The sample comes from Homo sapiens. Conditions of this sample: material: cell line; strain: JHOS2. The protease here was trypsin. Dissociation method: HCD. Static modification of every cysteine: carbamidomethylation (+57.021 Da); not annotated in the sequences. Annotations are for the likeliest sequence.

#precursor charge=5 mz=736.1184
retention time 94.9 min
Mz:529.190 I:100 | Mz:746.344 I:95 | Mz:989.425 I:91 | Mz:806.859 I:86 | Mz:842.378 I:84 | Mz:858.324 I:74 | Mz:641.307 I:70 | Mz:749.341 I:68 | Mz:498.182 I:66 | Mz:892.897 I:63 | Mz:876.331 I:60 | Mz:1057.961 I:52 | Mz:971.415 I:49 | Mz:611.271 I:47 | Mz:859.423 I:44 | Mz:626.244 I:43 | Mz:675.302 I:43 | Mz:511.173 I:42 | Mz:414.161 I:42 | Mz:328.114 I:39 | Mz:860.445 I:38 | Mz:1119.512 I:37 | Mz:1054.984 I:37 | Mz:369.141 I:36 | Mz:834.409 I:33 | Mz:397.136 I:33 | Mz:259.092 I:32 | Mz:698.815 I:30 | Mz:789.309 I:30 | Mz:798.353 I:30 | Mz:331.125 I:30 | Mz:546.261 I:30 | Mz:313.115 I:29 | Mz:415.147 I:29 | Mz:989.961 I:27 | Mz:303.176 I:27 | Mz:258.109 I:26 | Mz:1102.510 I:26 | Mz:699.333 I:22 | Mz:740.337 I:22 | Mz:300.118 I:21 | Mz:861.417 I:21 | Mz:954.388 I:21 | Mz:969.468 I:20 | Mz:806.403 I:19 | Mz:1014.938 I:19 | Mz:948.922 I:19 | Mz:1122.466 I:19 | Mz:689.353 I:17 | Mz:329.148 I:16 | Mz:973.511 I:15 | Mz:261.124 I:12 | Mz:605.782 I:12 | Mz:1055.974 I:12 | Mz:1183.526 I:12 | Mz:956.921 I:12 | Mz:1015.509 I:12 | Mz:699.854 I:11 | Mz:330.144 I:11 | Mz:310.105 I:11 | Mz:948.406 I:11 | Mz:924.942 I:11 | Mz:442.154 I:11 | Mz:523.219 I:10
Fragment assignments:
- internal-PY, 261.124
- a(3)+, 300.118
- b(3)-H2O+, 310.105
- internal-SDQ-H2O, 313.115
- b(3)+, 328.114
- internal-SDQ, 331.125
- b(4)-H2O+, 397.136
- internal-PDSN, 414.161
- b(4)+, 415.147
- b(5)-H2O+, 511.173
- b(5)+, 529.190
- y(10)++, 605.782
- b(6)+, 626.244
- y(11)++, 641.307
- internal-PYSLLD, 689.353
- y(12)++, 698.815
- y(13)-H2O++, 740.337
- y(13)++, 749.341
- b(7)+, 789.309
- y(14)-NH3++, 798.353
- y(14)++, 806.859
- y(15)++, 842.378
- b(8)-H2O+, 858.324
- b(8)+, 876.331
- y(16)++, 892.897
- y(17)-NH3++, 948.406
- y(17)++, 956.921
- b(9)-H2O+, 971.415
- b(9)+, 989.425
- y(19)++, 1057.961
- b(10)+, 1102.510
- y(20)++, 1122.466
Sequence: DPDSNPYSLLDN[Deamidated]TESDQTADTDASESHHSTNRR
Confidence: 0.50
Competing matches: DPDSNPYSLLDNTESDQTADTDASESHHSTNRR picked at isotope +1 (confidence 0.30); PDDSNPYSLLDN[Deamidated]TESDQTADTDASESHHSTNRR (confidence 0.15)